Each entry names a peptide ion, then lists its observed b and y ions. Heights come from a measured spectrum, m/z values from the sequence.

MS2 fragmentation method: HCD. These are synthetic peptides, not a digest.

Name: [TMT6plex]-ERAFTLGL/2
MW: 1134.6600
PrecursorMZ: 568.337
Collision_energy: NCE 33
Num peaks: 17
132.102 25 y1
189.123 70 y2
302.207 14 y3
359.213 12 b1
367.213 15 b4^2
403.255 4 y4
417.737 57 b5^2
474.279 80 b6^2
502.790 100 b7^2
515.314 8 b2
550.324 4 y5
586.351 2 b3
733.419 6 b4
777.462 11 y7
834.467 17 b5
947.551 16 b6
1004.573 9 b7

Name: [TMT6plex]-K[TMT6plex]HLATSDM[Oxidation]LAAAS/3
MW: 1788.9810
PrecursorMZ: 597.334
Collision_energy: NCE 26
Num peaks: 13
106.050 4 y1
177.087 14 y2
248.124 3 y3
319.161 1 y4
419.289 1 b3^2
454.808 2 b4^2
505.332 2 b5^2
548.848 1 b6^2
606.361 18 b7^2
679.879 100 b8^2
736.421 46 b9^2
771.939 41 b10^2
807.458 24 b11^2

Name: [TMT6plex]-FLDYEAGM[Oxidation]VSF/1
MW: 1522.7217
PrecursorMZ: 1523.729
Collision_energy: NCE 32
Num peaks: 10
377.239 19 b1
490.323 19 b2
605.350 100 b3
768.413 30 b4
897.456 87 b5
968.493 48 b6
1025.514 57 b7
1172.550 20 b8
1271.618 7 b9
1358.650 3 b10

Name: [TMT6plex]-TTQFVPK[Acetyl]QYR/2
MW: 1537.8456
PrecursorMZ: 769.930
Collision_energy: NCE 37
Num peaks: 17
175.119 45 y1
331.218 42 b1
338.182 10 y2
432.266 20 b2
466.241 8 y3
560.324 64 b3
636.346 5 y4
707.393 100 b4
733.399 68 y5
806.461 66 b5
832.468 19 y6
903.514 3 b6
979.536 20 y7
1073.619 6 b7
1107.595 15 y8
1208.642 26 y9
1364.741 7 b9

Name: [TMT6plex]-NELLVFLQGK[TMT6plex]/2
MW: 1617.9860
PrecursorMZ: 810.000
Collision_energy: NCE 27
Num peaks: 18
344.213 29 b1
376.276 26 y1
433.297 84 y2
473.256 77 b2
561.356 63 y3
586.340 63 b3
674.440 53 y4
699.424 89 b4
798.492 100 b5
821.508 99 y5
920.577 43 y6
945.561 32 b6
1033.661 25 y7
1058.645 16 b7
1146.745 16 y8
1186.703 12 b8
1243.725 5 b9
1275.787 6 y9

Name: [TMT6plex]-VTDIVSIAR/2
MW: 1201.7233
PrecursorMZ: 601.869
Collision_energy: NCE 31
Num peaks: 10
175.119 50 y1
329.239 30 b1
545.313 70 b3
658.425 100 y6
757.466 30 b5
773.452 10 y7
844.498 40 b6
874.499 70 y8
957.582 10 b7
1028.619 40 b8

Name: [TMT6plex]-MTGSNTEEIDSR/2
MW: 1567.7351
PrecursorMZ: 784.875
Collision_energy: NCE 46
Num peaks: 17
175.119 27 y1
262.151 100 y2
361.211 17 b1
377.178 3 y3
462.258 7 b2
490.262 5 y4
519.280 9 b3
606.312 9 b4
619.305 4 y5
720.355 14 b5
748.347 2 y6
821.402 6 b6
849.395 1 y7
950.445 6 b7
1079.488 4 b8
1107.491 1 y10
1208.539 2 y11

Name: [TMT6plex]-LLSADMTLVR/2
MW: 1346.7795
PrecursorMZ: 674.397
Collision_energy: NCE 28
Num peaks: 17
175.119 43 y1
274.187 2 y2
343.254 43 b1
456.338 23 b2
488.319 3 y4
543.370 7 b3
614.407 6 b4
619.360 100 y5
729.434 91 b5
734.387 5 y6
805.424 7 y7
860.475 7 b6
892.456 19 y8
961.523 10 b7
1005.540 29 y9
1074.607 13 b8
1173.675 13 b9

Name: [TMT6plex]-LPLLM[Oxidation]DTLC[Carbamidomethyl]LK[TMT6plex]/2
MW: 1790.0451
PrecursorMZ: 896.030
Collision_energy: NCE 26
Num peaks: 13
343.254 100 b1
376.276 15 y1
489.360 8 y2
553.391 8 b3
649.390 12 y3
666.475 12 b4
724.906 46 y10^2
762.474 4 y4
863.522 27 y5
928.538 12 b6
978.549 8 y6
1125.585 8 y7
1448.805 31 y10